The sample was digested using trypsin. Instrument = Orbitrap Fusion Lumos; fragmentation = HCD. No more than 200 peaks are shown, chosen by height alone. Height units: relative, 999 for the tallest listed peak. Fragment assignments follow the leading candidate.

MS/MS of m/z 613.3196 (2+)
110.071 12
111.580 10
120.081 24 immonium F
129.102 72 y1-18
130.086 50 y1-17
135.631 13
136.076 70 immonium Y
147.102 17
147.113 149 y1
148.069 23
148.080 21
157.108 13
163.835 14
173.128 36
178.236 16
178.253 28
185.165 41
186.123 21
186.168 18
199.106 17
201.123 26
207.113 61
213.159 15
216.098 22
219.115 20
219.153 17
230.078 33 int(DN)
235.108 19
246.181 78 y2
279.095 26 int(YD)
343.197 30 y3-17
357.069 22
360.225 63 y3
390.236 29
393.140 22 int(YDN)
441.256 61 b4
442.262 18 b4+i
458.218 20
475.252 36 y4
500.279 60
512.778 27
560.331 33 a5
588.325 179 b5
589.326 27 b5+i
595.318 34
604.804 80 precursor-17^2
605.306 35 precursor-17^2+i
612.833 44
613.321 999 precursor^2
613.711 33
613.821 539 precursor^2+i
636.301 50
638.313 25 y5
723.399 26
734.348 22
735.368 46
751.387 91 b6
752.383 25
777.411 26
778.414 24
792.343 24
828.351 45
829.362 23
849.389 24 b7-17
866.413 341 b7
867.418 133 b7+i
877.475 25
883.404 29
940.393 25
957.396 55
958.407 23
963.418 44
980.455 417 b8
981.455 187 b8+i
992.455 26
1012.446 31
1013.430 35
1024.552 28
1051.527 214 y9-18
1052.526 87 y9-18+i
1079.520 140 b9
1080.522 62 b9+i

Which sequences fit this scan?
RGNLFYDNVK
ID confidence: 99%

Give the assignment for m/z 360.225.
The signal at m/z 360.225 is annotated y3: the last 3 residues (NVK), charge 1+.

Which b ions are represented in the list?
b4, b5, b6, b7, b8 and b9.